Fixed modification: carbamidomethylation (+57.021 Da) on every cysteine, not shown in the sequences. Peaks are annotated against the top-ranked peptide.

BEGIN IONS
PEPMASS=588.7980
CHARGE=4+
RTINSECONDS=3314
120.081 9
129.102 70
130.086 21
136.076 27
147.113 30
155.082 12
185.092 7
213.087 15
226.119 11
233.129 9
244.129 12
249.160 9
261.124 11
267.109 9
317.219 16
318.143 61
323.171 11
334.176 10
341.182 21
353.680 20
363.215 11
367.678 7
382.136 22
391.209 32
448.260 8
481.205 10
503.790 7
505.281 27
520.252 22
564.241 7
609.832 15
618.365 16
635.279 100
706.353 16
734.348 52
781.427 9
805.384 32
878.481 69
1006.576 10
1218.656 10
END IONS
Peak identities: 129.102: y1-H2O | 130.086: y1-NH3 | 136.076: Y immonium | 147.113: y1 | 155.082: b2 | 185.092: internal PD-CO | 213.087: internal PD | 233.129: internal PY-CO | 244.129: internal DK | 261.124: internal PY | 267.109: internal HE | 317.219: y3 | 318.143: b6²⁺ | 334.176: internal YLG | 341.182: internal PDK | 363.215: a4 | 367.678: b7²⁺ | 382.136: internal HED | 391.209: b4 | 448.260: y4 | 481.205: internal VHED | 503.790: y9²⁺ | 505.281: y5 | 520.252: b5 | 609.832: y11²⁺ | 618.365: y6 | 635.279: b6 | 706.353: a7 | 734.348: b7 | 781.427: y7 | 805.384: b8 | 878.481: y8 | 1006.576: y9 | 1218.656: y11
Proposed sequence: [Delta:H(2)C(2)]-AGVHEDVAAGSNPDKPYLGMGLK
Reliability: 90%
Mods: an acetaldehyde adduct on the N-terminus
Monoisotopic mass: 2351.1580 Da
Bond coverage: 15 of 22
From protein: Major outer sheath protein (TDE_0405, F7IWF6)
Precursor neutral mass: 2351.163 Da
Order not shown by the fragments: A1-G2, V3-H4, A9-N12, P13-D14, G21-L22

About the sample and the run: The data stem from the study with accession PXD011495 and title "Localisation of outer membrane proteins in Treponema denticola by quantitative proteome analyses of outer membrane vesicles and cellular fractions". The sample under study is from Treponema denticola ATCC 35405. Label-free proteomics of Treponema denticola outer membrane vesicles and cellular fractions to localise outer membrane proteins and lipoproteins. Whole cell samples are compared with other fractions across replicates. Sample conditions: strain: ATCC 35405. For digestion, trypsin was used. Mass spectrometer Q Exactive, fragmentation HCD.